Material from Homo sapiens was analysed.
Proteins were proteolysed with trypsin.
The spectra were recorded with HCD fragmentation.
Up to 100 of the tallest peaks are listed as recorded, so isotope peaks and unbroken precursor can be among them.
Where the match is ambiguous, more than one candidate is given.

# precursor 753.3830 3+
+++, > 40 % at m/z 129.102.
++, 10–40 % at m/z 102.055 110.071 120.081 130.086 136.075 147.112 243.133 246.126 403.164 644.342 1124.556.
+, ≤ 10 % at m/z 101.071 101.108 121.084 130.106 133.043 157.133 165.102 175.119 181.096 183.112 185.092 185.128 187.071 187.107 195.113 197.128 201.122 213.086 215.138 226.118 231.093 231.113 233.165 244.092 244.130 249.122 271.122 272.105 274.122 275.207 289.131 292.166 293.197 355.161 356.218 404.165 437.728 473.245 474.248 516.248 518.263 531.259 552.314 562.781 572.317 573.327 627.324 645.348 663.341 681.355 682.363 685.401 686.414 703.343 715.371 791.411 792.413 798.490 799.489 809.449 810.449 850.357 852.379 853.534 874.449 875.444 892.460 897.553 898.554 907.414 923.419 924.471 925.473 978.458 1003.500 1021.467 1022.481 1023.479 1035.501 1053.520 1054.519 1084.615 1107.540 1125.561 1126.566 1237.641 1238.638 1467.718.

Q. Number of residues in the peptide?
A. Peptide length = 18 residues.

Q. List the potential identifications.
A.
1) KC[+57.0215]LELFTELAEDKENYKK [almost certain, 99%]

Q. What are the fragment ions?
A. 147.112 y(1); 275.207 y(2); 552.314 y(4); 681.355 y(5); 809.449 y(6); 924.471 y(7); 1053.520 y(8); 1124.556 y(9); 562.781 y(9)(2+); 1237.641 y(10); 1467.718 y(12); 289.131 b(2); 531.259 b(4); 644.342 b(5); 791.411 b(6); 892.460 b(7); 129.102 y(1)-18; 130.086 y(1)-17; 663.341 y(5)-18; 1035.501 y(8)-18; 518.263 y(8)-18(2+); 271.122 b(2)-18; 272.105 b(2)-17; 874.449 b(7)-18; 437.728 b(7)-18(2+); 101.108 a(1); 356.218 int LEL; 403.164 int C[+57.0215]LE; 516.248 int C[+57.0215]LEL; 102.055 imm E; 120.081 imm F; 133.043 imm C(cam); 136.075 imm Y; 121.084 imm F iso1; 130.106 y(1)-18 iso1; 404.165 int C[+57.0215]LE iso1; 645.348 b(5) iso1; 682.363 y(5) iso1; 792.413 b(6) iso1; 810.449 y(6) iso1; 925.473 y(7) iso1; 1054.519 y(8) iso1; 1125.561 y(9) iso1; 1126.566 y(9) iso2; 1238.638 y(10) iso1

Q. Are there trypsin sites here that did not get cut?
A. Cleavage was missed after K1, K13 and K17, for a total of 3.